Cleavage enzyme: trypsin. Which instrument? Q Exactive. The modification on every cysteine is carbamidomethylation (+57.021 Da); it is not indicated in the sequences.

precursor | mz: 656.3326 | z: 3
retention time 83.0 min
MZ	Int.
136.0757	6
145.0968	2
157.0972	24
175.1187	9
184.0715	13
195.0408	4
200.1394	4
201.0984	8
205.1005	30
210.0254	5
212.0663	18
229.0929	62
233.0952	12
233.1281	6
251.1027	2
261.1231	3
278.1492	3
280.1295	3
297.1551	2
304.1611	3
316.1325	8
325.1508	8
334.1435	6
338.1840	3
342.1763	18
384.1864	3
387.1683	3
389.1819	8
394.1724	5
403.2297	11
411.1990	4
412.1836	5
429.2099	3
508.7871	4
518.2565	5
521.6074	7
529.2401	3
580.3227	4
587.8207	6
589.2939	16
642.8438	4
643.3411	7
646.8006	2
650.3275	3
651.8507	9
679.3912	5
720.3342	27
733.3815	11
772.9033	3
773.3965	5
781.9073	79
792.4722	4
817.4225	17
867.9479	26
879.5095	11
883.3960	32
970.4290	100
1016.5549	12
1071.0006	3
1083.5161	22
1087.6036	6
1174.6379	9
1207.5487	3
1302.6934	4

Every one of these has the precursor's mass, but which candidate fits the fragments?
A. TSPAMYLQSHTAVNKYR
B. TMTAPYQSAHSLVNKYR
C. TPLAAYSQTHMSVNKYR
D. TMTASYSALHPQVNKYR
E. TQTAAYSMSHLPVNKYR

Answer: B
Matching the b and y ions to the spectrum gives 4 for A, 19 for B, 4 for C, 9 for D and 4 for E.

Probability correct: 0.99
Fragment ions: 136.0757 Imm-Y, 175.1187 y1, 205.1005 a2, 233.0952 b2, 233.1281 internal PY-CO, 261.1231 internal PY, 316.1325 b3-H2O, 334.1435 b3, 338.1840 y2, 387.1683 b4-H2O, 389.1819 internal PYQ, 508.7871 y8(2+), 580.3227 y4, 587.8207 y10(2+), 642.8438 y11-H2O(2+), 643.3411 y11-NH3(2+), 650.3275 parent-H2O(3+), 651.8507 y11(2+), 679.3912 y5, 733.3815 y12(2+), 772.9033 y13-H2O(2+), 773.3965 y13-NH3(2+), 781.9073 y13(2+), 792.4722 y6, 817.4225 y14(2+), 867.9479 y15(2+), 879.5095 y7, 1016.5549 y8, 1087.6036 y9, 1174.6379 y10, 1302.6934 y11